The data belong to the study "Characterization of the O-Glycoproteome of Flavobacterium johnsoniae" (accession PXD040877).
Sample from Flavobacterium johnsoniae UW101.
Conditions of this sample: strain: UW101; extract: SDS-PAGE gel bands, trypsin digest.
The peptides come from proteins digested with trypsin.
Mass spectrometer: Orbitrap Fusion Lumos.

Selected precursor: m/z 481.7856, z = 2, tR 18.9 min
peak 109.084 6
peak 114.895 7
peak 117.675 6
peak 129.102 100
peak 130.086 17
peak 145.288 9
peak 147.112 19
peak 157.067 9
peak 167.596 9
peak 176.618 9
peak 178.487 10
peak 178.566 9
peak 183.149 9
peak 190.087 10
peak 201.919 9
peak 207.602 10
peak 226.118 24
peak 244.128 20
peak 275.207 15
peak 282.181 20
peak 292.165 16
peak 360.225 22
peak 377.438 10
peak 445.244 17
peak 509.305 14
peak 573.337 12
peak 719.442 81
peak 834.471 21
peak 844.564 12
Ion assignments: 147.11 [y1], 275.21 [y2], 509.31 [y4], 719.44 [y6], 360.23 [y6++], 834.47 [y7], 244.13 [b2], 129.10 [y1-H2O], 130.09 [y1-NH3], 226.12 [b2-H2O], 282.18 [int(PIA)], 292.17 [int(YK)], 445.24 [int(PIAY)], 573.34 [int(PIAYK)]
Putative peptide: KDPIAYKK
Conf.: 99%
Also possible: none
Modifications: none
Chemical formula: C45H75N11O12
Explained intensity: 75%
Bonds covered: 5 of 7
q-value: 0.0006
Organism: Flavobacterium johnsoniae
Observed mass: 961.557 Da
Stretches of unproven order: P3-I4, A5-Y6